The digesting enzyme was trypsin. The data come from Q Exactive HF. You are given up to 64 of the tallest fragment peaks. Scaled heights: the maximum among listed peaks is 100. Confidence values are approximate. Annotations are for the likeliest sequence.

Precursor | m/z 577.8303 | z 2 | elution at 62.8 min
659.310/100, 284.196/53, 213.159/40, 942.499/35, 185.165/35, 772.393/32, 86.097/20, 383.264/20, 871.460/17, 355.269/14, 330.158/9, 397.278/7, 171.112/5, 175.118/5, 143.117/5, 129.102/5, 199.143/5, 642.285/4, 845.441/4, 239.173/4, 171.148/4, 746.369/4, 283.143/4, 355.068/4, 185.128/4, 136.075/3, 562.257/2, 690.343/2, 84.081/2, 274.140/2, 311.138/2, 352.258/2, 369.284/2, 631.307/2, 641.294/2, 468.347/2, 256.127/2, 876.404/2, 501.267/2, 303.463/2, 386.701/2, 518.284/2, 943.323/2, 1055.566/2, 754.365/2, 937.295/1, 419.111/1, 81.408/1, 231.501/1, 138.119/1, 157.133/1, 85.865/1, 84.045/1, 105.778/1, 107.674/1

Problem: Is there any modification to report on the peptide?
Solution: No, none to report.

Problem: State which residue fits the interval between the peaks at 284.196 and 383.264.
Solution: Here the gap is 99.068, a match for valine (V) with its residue mass of 99.068.

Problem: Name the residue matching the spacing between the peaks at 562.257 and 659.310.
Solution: A residue mass of 97.053, that of proline (P), matches the observed gap of 97.053.

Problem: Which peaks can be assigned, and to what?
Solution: 659.310 -> y6; 284.196 -> b3; 213.159 -> b2; 942.499 -> y9; 185.165 -> a2; 772.393 -> y7; 86.097 -> immonium L/I; 383.264 -> b4; 871.460 -> y8; 355.269 -> a4; 330.158 -> y6++; 397.278 -> LAVI internal; 171.112 -> AV internal; 175.118 -> y1; 143.117 -> AV-CO internal; 642.285 -> y6-NH3; 185.128 -> LA internal; 562.257 -> y5; 641.294 -> y6-H2O; 386.701 -> y7++; 157.133 -> LA-CO internal; 84.045 -> immonium E-H2O

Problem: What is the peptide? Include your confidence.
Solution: VLAVIPSNGER
Assignment confidence: very strong

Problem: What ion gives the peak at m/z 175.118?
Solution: The ion at m/z 175.118 is y1, corresponding to the last residue (R), charge 1+.

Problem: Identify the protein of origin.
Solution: Cysteine synthase (BATR1942_18975, A0ABN3ZKM5), residues 288 to 298.

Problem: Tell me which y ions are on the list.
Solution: y1, y5, y6, y7, y8 and y9.